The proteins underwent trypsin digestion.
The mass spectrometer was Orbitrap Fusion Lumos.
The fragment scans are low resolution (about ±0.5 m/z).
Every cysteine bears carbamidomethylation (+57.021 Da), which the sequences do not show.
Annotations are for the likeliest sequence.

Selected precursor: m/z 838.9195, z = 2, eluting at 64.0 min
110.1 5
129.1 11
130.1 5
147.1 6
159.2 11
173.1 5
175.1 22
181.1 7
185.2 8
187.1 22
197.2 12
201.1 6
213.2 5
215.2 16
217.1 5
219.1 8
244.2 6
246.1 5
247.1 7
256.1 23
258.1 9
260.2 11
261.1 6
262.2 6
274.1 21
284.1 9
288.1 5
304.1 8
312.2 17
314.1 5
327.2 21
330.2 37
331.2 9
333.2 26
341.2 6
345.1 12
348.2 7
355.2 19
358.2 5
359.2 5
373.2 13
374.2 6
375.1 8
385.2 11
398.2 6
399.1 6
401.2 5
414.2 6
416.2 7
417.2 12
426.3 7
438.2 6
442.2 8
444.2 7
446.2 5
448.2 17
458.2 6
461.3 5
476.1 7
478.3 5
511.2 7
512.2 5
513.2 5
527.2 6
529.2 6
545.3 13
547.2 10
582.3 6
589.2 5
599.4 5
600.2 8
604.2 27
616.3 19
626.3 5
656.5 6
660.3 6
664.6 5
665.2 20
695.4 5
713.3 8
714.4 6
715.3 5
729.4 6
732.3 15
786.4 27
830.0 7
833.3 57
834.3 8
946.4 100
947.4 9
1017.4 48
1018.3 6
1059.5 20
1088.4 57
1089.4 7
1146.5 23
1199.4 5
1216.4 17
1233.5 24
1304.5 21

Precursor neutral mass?
The m/z less the proton mass (1.00728), all multiplied by 2, is 1675.824 Da.

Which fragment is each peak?
175.1: y1 +R; 262.2: y2 +S; 333.2: y3 +A; 448.2: y4 +D; 547.2: y5 +V; 604.2: y6 +G; 732.3: y7 +Q; 833.3: y8 +T; 417.2: y8(2+); 946.4: y9 +I; 1059.5: y10 +L; 1146.5: y11 +S; 1233.5: y12 +S; 1304.5: y13 +A; 187.1: b2 +AD; 274.1: b3 +S; 373.2: b4 +V; 444.2: b5 +A; 244.2: y2-H2O; 529.2: y5-H2O; 256.1: b3-H2O; 355.2: b4-H2O; 426.3: b5-H2O; 513.2: b6-H2O; 600.2: b7-H2O; 713.3: b8-H2O; 159.2: a2; 246.1: a3; 345.1: a4; 416.2: a5; 834.3: y8 M+1; 947.4: y9 M+1

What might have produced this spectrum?
ADSVASSLITQGVDASR (prob. 0.90)